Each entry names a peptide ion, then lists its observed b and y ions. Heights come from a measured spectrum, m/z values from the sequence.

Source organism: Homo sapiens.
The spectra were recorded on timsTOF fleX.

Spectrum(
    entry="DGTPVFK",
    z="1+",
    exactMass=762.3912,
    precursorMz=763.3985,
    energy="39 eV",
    ions=[(274.103,0.46,"b3"),(294.181,1.00,"y2"),(393.250,0.37,"y3"),(470.225,0.64,"b5"),(490.302,0.60,"y4"),(617.293,0.58,"b6"),(648.372,0.31,"y6")]
)

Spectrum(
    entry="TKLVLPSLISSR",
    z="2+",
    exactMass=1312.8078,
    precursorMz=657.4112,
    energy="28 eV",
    ions=[(230.150,0.66,"b2"),(442.302,0.80,"b4"),(555.386,1.00,"b5"),(652.439,0.45,"b6"),(759.436,0.77,"y7"),(872.520,0.60,"y8"),(971.588,0.99,"y9"),(1084.672,0.42,"y10")]
)

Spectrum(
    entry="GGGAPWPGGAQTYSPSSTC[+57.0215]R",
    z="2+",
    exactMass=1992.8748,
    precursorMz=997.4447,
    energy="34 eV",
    ions=[(526.241,1.00,"b6"),(610.261,0.63,"y5"),(737.337,0.71,"b9"),(794.346,0.31,"y7"),(1058.457,0.25,"y9"),(1471.660,0.24,"b16")]
)

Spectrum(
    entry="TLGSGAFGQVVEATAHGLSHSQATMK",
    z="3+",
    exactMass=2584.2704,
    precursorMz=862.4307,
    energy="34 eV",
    ions=[(215.139,0.88,"b2"),(359.193,0.29,"b4"),(416.214,0.38,"b5"),(487.251,0.29,"b6"),(634.314,0.53,"y12^2"),(634.320,0.38,"b7"),(784.878,0.77,"y15^2"),(792.394,1.00,"b17^2"),(819.400,0.24,"b9"),(834.412,0.22,"y16^2"),(883.946,0.57,"y17^2"),(947.976,0.55,"y18^2"),(976.486,0.08,"y19^2"),(1050.021,0.32,"y20^2"),(1157.566,0.14,"y23^2"),(1186.077,0.24,"y24^2"),(1196.584,0.41,"y11"),(1217.616,0.60,"b13")]
)

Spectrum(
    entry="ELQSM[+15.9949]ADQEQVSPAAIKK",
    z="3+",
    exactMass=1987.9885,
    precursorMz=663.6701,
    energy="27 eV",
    ions=[(275.208,0.65,"y2"),(371.193,0.50,"b3"),(407.263,0.90,"y8^2"),(605.260,0.37,"b5"),(627.419,1.00,"y6"),(714.451,0.60,"y7"),(766.393,0.70,"y14^2"),(809.909,0.37,"y15^2"),(813.519,0.50,"y8"),(873.938,0.47,"y16^2"),(919.383,0.43,"b8")]
)

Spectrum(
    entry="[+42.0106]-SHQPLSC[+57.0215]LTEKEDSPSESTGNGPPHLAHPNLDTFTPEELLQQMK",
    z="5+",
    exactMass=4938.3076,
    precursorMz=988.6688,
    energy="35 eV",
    ions=[(395.167,0.34,"b3"),(534.270,0.56,"y4"),(647.354,0.16,"y5"),(784.357,1.00,"b13^2"),(952.477,0.50,"y16^2"),(1018.524,0.47,"y8"),(1115.577,0.21,"y9"),(1164.008,0.49,"b21^2"),(1216.624,0.37,"y10"),(1307.160,0.49,"y23^2")]
)

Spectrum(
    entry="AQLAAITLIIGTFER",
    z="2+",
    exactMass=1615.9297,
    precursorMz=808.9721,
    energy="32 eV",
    ions=[(313.187,0.55,"b3"),(384.224,0.46,"b4"),(451.230,0.47,"y3"),(455.261,0.46,"b5"),(552.278,1.00,"y4"),(568.345,0.68,"b6"),(609.299,0.75,"y5"),(669.393,0.58,"b7"),(722.383,0.46,"y6"),(782.477,0.33,"b8"),(835.467,0.62,"y7"),(895.561,0.75,"b9"),(948.551,0.56,"y8"),(1008.645,0.41,"b10"),(1049.599,0.38,"y9"),(1065.667,0.09,"b11"),(1162.683,0.47,"y10"),(1233.720,0.28,"y11"),(1304.757,0.28,"y12"),(1417.841,0.07,"y13")]
)

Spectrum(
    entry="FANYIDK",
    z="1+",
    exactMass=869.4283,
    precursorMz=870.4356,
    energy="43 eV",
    ions=[(333.156,0.57,"b3"),(375.224,0.45,"y3"),(496.219,1.00,"b4"),(538.287,0.35,"y4"),(609.303,0.43,"b5"),(652.330,0.66,"y5"),(723.367,0.23,"y6"),(724.330,0.36,"b6")]
)

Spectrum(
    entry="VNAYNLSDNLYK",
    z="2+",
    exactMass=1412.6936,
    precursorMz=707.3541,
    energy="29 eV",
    ions=[(285.156,0.61,"b3"),(310.176,0.18,"y2"),(448.219,0.58,"b4"),(537.303,0.43,"y4"),(562.262,0.68,"b5"),(652.330,0.25,"y5"),(675.346,0.78,"b6"),(739.362,0.86,"y6"),(762.378,0.59,"b7"),(852.446,1.00,"y7"),(966.489,0.94,"y8"),(1129.552,0.47,"y9"),(1200.589,0.20,"y10"),(1267.595,0.34,"b11"),(1314.632,0.19,"y11")]
)